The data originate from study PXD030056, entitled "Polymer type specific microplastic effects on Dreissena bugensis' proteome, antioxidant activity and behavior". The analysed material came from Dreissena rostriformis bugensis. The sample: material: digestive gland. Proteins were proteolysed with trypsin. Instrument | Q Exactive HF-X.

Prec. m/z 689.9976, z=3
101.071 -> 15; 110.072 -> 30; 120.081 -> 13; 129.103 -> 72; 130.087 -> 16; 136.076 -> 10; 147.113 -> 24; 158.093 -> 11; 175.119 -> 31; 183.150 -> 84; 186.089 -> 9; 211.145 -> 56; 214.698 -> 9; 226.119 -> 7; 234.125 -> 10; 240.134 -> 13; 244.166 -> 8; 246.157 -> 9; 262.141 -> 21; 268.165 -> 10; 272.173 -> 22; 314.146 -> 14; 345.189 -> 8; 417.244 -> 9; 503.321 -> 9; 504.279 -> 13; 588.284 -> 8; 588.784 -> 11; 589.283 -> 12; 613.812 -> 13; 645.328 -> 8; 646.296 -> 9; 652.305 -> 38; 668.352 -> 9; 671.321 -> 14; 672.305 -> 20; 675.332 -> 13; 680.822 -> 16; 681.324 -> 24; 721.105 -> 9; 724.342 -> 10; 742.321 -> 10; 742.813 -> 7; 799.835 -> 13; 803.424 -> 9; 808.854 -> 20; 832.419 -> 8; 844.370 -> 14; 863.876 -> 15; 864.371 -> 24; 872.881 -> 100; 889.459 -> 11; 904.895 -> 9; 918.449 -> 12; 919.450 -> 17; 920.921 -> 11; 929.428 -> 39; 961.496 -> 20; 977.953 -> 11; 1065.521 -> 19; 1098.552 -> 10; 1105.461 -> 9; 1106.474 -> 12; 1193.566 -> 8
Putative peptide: LPIGAC[Carbamidomethyl]DDGAHSQNEKIDK (firm, 99%)
Molecular formula: C85H138N26O32S
Precursor mass error: +0.9 ppm
Explained intensity: 59%
Backbone bonds with an ion: 12 of 18
Protein: Peptidase M20 dimerisation domain-containing protein (DPMN_000796, A0A9D4RS62)
Location: 432-450
Observed mass: 2066.971 Da
Cleavage: one end was not made by the enzyme
Labelled peaks:
* 101.071 = Q immonium
* 110.072 = H immonium
* 129.103 = y1-H2O
* 130.087 = y1-NH3
* 147.113 = y1
* 183.150 = a2
* 211.145 = b2
* 262.141 = y2
* 268.165 = int PIG
* 503.321 = y4
* 613.812 = y11 2+
* 652.305 = y18 3+
* 671.321 = y12 2+
* 799.835 = y14-H2O 2+
* 808.854 = y14 2+
* 844.370 = y15 2+
* 863.876 = y16-H2O 2+
* 864.371 = y16-NH3 2+
* 872.881 = y16 2+
* 920.921 = y17-NH3 2+
* 929.428 = y17 2+
* 961.496 = y8
* 977.953 = y18 2+
* 1098.552 = y9